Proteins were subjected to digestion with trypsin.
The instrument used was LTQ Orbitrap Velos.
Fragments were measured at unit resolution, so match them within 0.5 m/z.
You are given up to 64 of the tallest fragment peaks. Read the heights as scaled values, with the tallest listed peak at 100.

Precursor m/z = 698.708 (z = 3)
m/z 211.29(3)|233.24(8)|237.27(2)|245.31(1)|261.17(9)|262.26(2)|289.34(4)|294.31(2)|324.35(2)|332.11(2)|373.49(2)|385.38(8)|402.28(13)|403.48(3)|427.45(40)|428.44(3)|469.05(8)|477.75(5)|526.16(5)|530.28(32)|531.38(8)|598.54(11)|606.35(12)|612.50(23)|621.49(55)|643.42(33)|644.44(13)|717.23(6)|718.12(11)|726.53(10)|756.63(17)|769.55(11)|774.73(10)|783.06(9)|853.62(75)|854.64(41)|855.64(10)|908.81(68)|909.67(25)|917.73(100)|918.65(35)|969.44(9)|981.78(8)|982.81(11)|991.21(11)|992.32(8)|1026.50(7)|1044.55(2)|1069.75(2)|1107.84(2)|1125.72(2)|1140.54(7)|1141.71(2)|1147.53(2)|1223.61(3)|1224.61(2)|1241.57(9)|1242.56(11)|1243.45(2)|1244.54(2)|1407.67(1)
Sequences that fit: no peptide assigned